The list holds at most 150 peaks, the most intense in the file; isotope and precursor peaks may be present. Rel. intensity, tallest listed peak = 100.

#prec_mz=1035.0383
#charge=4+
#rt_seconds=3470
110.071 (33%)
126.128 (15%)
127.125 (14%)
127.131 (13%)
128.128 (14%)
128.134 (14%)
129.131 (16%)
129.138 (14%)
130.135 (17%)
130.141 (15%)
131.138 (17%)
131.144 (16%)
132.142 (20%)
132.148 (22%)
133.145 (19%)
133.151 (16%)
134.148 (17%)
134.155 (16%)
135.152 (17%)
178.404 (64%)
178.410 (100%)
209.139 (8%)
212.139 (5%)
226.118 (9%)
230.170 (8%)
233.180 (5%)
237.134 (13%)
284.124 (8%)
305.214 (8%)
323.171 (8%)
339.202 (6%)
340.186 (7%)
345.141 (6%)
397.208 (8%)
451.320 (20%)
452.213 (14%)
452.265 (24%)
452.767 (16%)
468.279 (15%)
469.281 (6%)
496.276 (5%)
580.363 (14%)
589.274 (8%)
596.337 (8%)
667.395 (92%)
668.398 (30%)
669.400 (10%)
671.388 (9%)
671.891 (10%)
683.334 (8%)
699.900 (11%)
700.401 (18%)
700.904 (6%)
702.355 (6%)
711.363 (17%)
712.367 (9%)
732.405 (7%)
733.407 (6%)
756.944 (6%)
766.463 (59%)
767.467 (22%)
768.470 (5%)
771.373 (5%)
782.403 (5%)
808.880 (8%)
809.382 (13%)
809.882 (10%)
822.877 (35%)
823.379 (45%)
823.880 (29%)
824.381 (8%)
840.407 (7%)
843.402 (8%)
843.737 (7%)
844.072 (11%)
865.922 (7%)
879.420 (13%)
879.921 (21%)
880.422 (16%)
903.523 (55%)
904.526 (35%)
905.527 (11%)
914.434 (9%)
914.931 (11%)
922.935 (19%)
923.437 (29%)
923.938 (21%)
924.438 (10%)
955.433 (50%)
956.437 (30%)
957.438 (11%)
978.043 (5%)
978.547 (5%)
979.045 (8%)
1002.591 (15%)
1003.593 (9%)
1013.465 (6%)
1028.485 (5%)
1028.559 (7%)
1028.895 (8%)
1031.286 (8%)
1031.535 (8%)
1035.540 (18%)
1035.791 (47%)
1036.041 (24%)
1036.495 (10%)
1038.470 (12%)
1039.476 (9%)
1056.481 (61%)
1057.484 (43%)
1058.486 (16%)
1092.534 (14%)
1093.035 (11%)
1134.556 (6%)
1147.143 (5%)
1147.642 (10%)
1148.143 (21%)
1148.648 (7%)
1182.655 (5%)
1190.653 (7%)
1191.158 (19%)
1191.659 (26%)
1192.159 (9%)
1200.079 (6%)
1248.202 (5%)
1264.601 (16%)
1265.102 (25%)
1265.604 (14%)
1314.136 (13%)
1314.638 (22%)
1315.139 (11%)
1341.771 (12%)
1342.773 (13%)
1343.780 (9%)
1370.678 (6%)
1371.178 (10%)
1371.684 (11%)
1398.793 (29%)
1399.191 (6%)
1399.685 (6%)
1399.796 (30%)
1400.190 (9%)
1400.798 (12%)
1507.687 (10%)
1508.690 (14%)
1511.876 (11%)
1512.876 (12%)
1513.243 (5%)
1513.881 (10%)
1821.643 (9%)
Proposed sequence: [TMTpro]-YQDEDTPPQEHISPQITNEVIGPELVHVSEK[TMTpro]
Estimated confidence: confident
Runners-up: none found
Modifications: a TMTpro tag on the N-terminus and a TMTpro tag on K31 | Molecular formula: C170[13C]14H288N42[15N]4O61 | Mass error: +1.0 ppm | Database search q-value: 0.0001 | Species: Homo sapiens | Order taken from the database: P7-E10, P14-I16, T17-V20, P23-L25
Interpreted peaks:
110.071 immonium H
126.128 tag reporter
127.125 tag reporter
127.131 tag reporter
128.128 tag reporter
128.134 tag reporter
129.131 tag reporter
129.138 tag reporter
130.135 tag reporter
130.141 tag reporter
131.138 tag reporter
131.144 tag reporter
132.142 tag reporter
132.148 tag reporter
133.145 tag reporter
133.151 tag reporter
134.148 tag reporter
134.155 tag reporter
135.152 tag reporter
209.139 int(VH-CO)
226.118 int(PQ)
237.134 int(VH)
284.124 int(GPE)
305.214 whole tag
323.171 int(PPQ)
339.202 int(PQI)
340.186 int(PEL)
345.141 int(TNE)
397.208 int(IGPE)
451.320 y1
452.213 int(PPQE)
452.265 y5++
452.767 y5++ isotope
468.279 b1
469.281 b1 isotope
580.363 y2
589.274 int(PPQEH)
596.337 b2
667.395 y3
668.398 y3 isotope
669.400 y3 2nd isotope
671.388 y9++
671.891 y9++ isotope
683.334 int(PQITNE)
699.900 y10++
700.401 y10++ isotope
700.904 y10++ 2nd isotope
702.355 int(PPQEHI)
711.363 b3
712.367 b3 isotope
766.463 y4
767.467 y4 isotope
768.470 y4 2nd isotope
822.877 b11++
823.379 b4-NH3
824.381 b4-NH3 isotope
840.407 b4
879.420 b12++
879.921 b12++ isotope
880.422 b12++ 2nd isotope
903.523 y5
904.526 y5 isotope
905.527 y5 2nd isotope
922.935 b13++
923.437 b13++ isotope
923.938 b13++ 2nd isotope
924.438 b13++ 3rd isotope
955.433 b5
956.437 b5 isotope
957.438 b5 2nd isotope
978.043 y15++
978.547 y15++ isotope
979.045 y15++ 2nd isotope
1002.591 y6
1003.593 y6 isotope
1028.485 a6
1038.470 b6-H2O
1039.476 b6-H2O isotope
1056.481 b6
1057.484 b6 isotope
1058.486 b6 2nd isotope
1147.143 y18++
1147.642 y18++ isotope
1148.143 y18++ 2nd isotope
1148.648 y18++ 3rd isotope
1190.653 y19++
1191.158 y19++ isotope
1191.659 y19++ 2nd isotope
1192.159 y19++ 3rd isotope
1341.771 y9
1342.773 y9 isotope
1343.780 y9 2nd isotope
1398.793 y10
1399.796 y10 isotope
1400.798 y10 2nd isotope
1507.687 b10
1508.690 b10 isotope
1511.876 y11
1512.876 y11 isotope
1513.881 y11 2nd isotope

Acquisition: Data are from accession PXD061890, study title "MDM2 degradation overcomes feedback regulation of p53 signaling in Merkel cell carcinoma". Sample species: Homo sapiens. Protease: trypsin. The spectra come from Orbitrap Fusion Lumos, and fragmentation was by HCD.